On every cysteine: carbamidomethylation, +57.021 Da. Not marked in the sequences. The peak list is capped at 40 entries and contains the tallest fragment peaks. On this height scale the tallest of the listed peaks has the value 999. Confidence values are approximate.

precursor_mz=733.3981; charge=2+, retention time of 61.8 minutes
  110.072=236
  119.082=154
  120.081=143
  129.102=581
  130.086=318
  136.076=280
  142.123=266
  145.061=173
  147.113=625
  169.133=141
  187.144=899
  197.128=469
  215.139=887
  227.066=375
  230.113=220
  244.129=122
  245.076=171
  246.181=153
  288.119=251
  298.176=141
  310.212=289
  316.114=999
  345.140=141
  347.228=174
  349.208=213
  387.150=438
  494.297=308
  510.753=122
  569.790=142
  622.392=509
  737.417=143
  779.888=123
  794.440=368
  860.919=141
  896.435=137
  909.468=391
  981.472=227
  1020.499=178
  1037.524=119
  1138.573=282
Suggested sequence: LTITQDGN(+0.98)KFTVK
Certainty: secure, 99%
Mods: deamidation on N8
Mass error: -0.5 ppm
Explained intensity: 63%
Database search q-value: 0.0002
Protein: Fatty acid-binding protein, intestinal (Fabp2, P55050)
Taxon: Mus musculus
Precursor neutral mass: 1464.782 Da
Peak identities: 187.144 [a2]; 215.139 [b2]; 147.113 [y1]; 129.102 [y1-H2O]; 622.392 [y5]; 197.128 [b2-H2O]; 909.468 [y8]; 794.440 [y7]; 130.086 [y1-NH3]; 494.297 [y4]; 310.212 [b3-H2O]; 1138.573 [y10]; 230.113 [internal TQ]; 1020.499 [y9-NH3]; 347.228 [y3]; 246.181 [y2]; 737.417 [y6]; 120.081 [F immonium]; 569.790 [y10²⁺]; 345.140 [internal TQD]; 510.753 [y9-NH3²⁺]; 244.129 [internal N(+0.98)K]; 1037.524 [y9]

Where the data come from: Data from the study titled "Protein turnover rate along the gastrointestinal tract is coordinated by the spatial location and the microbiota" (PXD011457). Derived from Mus musculus. Digest: trypsin. The data were collected using HCD fragmentation.